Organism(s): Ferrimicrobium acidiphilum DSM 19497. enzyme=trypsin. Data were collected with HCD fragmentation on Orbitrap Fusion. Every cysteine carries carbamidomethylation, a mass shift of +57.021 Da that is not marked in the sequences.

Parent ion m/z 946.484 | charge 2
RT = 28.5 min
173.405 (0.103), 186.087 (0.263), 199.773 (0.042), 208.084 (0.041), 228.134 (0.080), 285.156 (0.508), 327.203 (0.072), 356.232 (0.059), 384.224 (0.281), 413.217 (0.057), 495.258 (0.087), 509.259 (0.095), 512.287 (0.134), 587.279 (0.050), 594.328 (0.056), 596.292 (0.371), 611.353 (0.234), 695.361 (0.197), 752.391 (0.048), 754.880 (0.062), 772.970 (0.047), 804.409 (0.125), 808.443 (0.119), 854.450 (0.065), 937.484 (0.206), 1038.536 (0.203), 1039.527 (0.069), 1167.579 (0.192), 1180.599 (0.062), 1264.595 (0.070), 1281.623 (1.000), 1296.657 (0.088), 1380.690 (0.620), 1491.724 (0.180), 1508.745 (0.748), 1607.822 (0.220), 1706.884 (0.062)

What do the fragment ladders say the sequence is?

The neutral mass is 1890.953 Da for the 2+ precursor at m/z 946.484.

From a start of water plus a proton (19.018), the y ions read from the C-terminal end:
y? 509.259: +490.241 = an open gap
y? 596.292: +87.033 = S
y? 695.361: +99.069 = V
y? 808.443: +113.082 = L/I
y? 937.484: +129.041 = E
y? 1038.536: +101.052 = T
y? 1167.579: +129.043 = tentatively E
y? 1281.623: +114.044 = N
y? 1380.690: +99.067 = V
y? 1508.745: +128.055 = Q
y? 1607.822: +99.077 = V
y? 1706.884: +99.062 = V
Step from the final y ion to the whole peptide (MH+): 185.08 = a gap (could be A + N, or G + Q, in either order)

Start at 1.007 (a proton) and follow the b series from the N-terminus:
b2 186.087: +185.080 = a gap (could be A + N, or G + Q, in either order)
b3 285.156: +99.069 = V
b4 384.224: +99.068 = V
b5 512.287: +128.063 = Q
b6 611.353: +99.066 = V
b8 854.450: +243.097 = a gap (could be D + Q, or E + N, or G + W, in either order)

Putting the steps together: <185.080>VVQVN<129.043>TELVS<490.241>. This is not a full sequence. L stands for leucine or isoleucine, which have the same mass.

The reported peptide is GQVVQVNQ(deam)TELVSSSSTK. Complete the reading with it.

185.080: GQ, 185.080 by calculation
129.043: Q(deam), 129.043 by calculation
490.241: SSSTK, 490.239 by calculation
Total: 1890.953 Da calculated, 1890.953 Da from the precursor.

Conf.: 0.98
Fragment matches: 186.087 is b2, 228.134 is internal QV, 285.156 is b3, 327.203 is internal QVV, 356.232 is a4, 384.224 is b4, 495.258 is b5-NH3, 509.259 is y5, 512.287 is b5, 594.328 is b6-NH3, 596.292 is y6, 611.353 is b6, 695.361 is y7, 754.880 is y14++, 804.409 is y15++, 808.443 is y8, 854.450 is b8, 937.484 is y9, 1038.536 is y10, 1167.579 is y11, 1180.599 is b11-NH3, 1264.595 is y12-NH3, 1281.623 is y12, 1380.690 is y13, 1491.724 is y14-NH3, 1508.745 is y14, 1607.822 is y15, 1706.884 is y16